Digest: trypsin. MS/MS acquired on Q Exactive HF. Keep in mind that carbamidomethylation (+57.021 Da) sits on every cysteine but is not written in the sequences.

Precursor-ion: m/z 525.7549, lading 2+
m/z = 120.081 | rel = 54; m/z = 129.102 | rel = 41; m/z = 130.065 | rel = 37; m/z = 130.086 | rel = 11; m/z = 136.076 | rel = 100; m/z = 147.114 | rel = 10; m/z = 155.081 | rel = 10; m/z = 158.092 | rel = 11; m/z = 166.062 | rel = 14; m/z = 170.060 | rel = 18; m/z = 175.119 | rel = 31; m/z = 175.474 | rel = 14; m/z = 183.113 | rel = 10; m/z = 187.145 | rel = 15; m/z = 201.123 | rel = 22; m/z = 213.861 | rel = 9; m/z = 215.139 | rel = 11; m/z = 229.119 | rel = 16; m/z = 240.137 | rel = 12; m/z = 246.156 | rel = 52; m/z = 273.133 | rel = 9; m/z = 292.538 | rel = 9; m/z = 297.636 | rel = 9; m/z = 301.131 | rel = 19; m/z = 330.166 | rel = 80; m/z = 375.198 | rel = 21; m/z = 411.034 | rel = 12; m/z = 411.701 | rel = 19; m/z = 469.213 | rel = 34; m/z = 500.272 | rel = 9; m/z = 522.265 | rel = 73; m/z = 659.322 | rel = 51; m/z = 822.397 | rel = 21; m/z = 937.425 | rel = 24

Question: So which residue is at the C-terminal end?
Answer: Arginine [R].

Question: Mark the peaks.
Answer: {"y1": 175.119, "y2": 246.156, "y3": 375.198, "y4": 522.265, "y5": 659.322, "y5++": 330.166, "y6": 822.397, "y6++": 411.701, "y7": 937.425, "y7++": 469.213, "b2": 229.119, "y1-NH3": 158.092, "a2": 201.123, "int(YH-CO)": 273.133, "int(YH)": 301.131, "immonium F": 120.081, "immonium Y": 136.076}

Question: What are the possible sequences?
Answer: IDYHFEAR
Assignment confidence: firm
Other possibilities: -